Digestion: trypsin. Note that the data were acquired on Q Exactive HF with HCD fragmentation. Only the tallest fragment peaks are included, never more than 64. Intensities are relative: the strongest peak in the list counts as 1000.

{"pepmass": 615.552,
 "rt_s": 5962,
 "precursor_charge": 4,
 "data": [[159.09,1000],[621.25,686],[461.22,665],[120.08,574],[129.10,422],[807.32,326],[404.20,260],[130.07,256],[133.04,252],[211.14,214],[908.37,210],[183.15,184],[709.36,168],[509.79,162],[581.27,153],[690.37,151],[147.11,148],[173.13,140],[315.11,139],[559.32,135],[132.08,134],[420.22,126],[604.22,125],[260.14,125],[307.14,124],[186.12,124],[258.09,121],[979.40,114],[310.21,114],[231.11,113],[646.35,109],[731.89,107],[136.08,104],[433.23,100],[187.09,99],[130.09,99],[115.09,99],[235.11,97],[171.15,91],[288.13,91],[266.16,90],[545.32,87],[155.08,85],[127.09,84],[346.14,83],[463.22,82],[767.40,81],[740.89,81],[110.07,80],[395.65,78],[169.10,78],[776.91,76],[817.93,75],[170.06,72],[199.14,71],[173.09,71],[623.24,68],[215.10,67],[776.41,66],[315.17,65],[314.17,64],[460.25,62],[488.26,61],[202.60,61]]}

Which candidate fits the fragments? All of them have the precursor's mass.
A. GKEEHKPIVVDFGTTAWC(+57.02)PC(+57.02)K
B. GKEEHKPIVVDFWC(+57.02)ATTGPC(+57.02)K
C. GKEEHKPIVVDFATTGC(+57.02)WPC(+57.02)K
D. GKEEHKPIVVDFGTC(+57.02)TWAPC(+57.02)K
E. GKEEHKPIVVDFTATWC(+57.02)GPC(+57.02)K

E, namely GKEEHKPIVVDFTATWC(+57.02)GPC(+57.02)K. b and y ions matched in the spectrum: 12 for A, 14 for B, 15 for C, 12 for D and 20 for E.

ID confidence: 99%
Fragment assignments: 147.11 y1, 307.14 y2, 404.20 y3, 202.60 y3++, 461.22 y4, 231.11 y4++, 621.25 y5, 807.32 y6, 908.37 y7, 979.40 y8, 186.12 b2, 315.17 b3, 581.27 b5, 709.36 b6, 460.25 b8++, 509.79 b9++, 559.32 b10++, 690.37 b12++, 740.89 b13++, 776.41 b14++, 129.10 y1-H2O, 130.09 y1-NH3, 604.22 y5-NH3, 395.65 y6-NH3++, 169.10 b2-NH3, 731.89 b13-H2O++, 767.40 b14-H2O++, 817.93 b15-H2O++, 127.09 internal-GP-CO, 155.08 internal-GP, 171.15 internal-VV-CO, 173.09 internal-TA, 183.15 internal-PI-CO, 199.14 internal-VV, 211.14 internal-PI, 215.10 internal-VD, 258.09 internal-PC(+57.02), 260.14 internal-TW-CO, 266.16 internal-HK, 288.13 internal-TW, 310.21 internal-PIV, 314.17 internal-VVD, 315.11 internal-C(+57.02)GP, 463.22 internal-VDFT, 110.07 imm(H), 120.08 imm(F), 133.04 imm(C(cam)), 159.09 imm(W), 776.91 b14++ isotope